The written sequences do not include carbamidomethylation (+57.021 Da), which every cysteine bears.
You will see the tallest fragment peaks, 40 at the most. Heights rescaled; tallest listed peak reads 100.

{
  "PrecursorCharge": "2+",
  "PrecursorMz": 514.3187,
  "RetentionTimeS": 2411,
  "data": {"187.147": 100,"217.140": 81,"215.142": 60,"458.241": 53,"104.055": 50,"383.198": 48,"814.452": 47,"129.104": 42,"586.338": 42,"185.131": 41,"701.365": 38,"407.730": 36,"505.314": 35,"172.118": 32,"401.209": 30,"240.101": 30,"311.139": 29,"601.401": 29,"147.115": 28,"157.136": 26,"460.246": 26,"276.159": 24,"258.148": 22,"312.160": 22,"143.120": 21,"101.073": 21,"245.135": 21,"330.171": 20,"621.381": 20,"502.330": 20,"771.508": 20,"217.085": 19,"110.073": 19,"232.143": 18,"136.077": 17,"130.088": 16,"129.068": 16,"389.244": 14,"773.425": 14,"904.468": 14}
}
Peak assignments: y1 +K 147.115, y2 +E 276.159, y3 +I 389.244, y4 +L 502.330, y5 +V 601.401, y7 +AV 771.508, y1-H2O 129.104, y1-NH3 130.088, y2-H2O 258.148, b2-NH3 240.101, b3-NH3 311.139, b6-H2O 621.381, a1 101.073, p-H2O^2 505.314
Ranked matches:
  QQAVVLIEK (0.98)
Modified residues: none
Error: +15.1 ppm
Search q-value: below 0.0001
Observed mass: 1026.623 Da
Order not fixed by the main ion series: A3-V4

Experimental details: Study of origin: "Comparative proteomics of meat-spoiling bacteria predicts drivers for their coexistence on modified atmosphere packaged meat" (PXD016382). Experimental condition: material: bacterial cells; medium: meat simulation medium; time: exponential growth phase. The protein sample was treated with trypsin for digestion. Which instrument and fragmentation? Q Exactive HF-X and HCD.